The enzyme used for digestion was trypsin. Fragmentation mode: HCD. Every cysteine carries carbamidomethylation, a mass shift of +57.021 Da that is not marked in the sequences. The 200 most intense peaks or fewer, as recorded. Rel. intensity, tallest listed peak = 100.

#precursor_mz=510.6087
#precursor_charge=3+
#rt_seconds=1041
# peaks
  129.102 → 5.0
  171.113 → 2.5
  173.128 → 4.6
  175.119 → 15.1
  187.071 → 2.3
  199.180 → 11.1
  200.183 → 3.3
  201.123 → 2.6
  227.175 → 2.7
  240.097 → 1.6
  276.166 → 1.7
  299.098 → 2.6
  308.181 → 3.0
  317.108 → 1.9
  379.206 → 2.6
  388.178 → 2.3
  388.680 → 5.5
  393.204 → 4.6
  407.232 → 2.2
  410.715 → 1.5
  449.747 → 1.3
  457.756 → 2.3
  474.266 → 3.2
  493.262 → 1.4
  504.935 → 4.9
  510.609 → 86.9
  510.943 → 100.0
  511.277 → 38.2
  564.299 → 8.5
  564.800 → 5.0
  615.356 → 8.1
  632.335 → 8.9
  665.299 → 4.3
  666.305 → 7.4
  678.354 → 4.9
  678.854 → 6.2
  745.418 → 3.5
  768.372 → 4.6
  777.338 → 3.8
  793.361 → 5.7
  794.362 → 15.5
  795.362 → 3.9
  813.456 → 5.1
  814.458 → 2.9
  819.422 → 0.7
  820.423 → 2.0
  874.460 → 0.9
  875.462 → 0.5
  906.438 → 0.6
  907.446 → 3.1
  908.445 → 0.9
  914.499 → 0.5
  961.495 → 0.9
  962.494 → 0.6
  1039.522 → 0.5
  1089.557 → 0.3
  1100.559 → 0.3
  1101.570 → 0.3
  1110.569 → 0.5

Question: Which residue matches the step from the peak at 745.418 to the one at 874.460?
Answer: The residue mass of glutamate (E) is 129.043, which matches the gap of 129.042.

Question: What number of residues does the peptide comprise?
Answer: 13 residues long.

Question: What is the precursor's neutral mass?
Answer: By the relation M = (m/z − 1.00728) × 3, M is 1528.804 Da.

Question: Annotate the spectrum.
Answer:
y_1 +R	175.119
y_4 +AVE	474.266
y_6 +SA	632.335
y_7 +I	745.418
y_8 +E	874.460
y_9 +S	961.495
y_10 +Q	1089.557
b_6^2	393.204
b_7^2 +I	449.747
b_8^2 +S	493.262
b_10^2 +AA	564.299
b_12^2 +VE	678.354
b_6-17	768.372
b_9-17	1039.522
b_10-17	1110.569
precursor-17^3	504.935
precursor^3	510.609
precursor^3 M+1	510.943
precursor^3 M+2	511.277
b_10^2 M+1	564.800
b_12^2 M+1	678.854
y_8 M+1	875.462
y_9 M+1	962.494

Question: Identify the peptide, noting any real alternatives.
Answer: {"RRQQSEISAAVER": "99%"}

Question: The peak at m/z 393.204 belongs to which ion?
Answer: m/z 393.204 is b_6^2: the first 6 residues (RRQQSE), charge 2+.

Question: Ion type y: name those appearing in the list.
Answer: y1, y4, y6, y7, y8, y9 and y10.

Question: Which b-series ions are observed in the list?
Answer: b6, b7, b8, b10 and b12.

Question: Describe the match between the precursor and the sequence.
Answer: Calculated m/z 510.6096 implies an error of -1.8 ppm.